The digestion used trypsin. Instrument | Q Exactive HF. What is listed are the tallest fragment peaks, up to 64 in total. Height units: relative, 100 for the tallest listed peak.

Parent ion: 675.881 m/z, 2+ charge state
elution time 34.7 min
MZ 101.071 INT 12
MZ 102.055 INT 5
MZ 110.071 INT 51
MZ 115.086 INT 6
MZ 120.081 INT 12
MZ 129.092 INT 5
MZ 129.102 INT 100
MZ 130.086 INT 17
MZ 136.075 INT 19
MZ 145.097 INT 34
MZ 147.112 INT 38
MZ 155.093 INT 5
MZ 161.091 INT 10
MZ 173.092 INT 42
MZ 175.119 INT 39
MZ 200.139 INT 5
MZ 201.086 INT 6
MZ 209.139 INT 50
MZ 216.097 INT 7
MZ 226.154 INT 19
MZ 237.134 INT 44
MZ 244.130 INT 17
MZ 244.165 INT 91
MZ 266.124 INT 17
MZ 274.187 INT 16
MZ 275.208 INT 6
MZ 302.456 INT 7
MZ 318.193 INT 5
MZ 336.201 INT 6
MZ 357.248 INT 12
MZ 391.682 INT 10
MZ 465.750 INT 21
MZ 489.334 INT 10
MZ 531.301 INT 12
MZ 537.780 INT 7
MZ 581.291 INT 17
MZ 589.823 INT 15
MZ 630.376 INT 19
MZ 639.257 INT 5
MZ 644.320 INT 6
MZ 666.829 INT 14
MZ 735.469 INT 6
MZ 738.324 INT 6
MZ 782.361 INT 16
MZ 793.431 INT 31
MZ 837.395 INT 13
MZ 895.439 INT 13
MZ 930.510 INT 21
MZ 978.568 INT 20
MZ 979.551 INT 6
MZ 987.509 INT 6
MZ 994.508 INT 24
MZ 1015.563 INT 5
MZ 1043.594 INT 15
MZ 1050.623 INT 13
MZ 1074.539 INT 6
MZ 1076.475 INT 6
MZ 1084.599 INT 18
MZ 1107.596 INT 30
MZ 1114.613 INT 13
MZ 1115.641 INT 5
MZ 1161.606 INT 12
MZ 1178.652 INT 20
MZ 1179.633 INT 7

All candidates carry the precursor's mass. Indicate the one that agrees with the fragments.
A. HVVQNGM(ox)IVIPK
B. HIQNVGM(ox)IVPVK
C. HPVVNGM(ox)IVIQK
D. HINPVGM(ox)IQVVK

Result: A, HVVQNGM(ox)IVIPK.

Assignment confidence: 99%
Fragment assignments: immonium Q at 101.071 | immonium H at 110.071 | y1-H2O+ at 129.102 | y1-NH3+ at 130.086 | y1+ at 147.112 | a2+ at 209.139 | y2-H2O+ at 226.154 | b2+ at 237.134 | y2+ at 244.165 | b3-H2O+ at 318.193 | b3+ at 336.201 | y3+ at 357.248 | b7++ at 391.682 | b7+ at 782.361 | b8+ at 895.439 | b9-CH4SO+ at 930.510 | b9+ at 994.508 | y9+ at 1015.563 | b10-CH4SO+ at 1043.594 | y10-CH4SO+ at 1050.623 | b10+ at 1107.596 | y10+ at 1114.613
Another precursor seems to contribute: TSSSGHYVAWVR (2+), giving y1+ at 175.119 | y2+ at 274.187 | y4+ at 531.301 | y6+ at 793.431 | y8+ at 987.509 | y9+ at 1074.539 | b10+ at 1076.475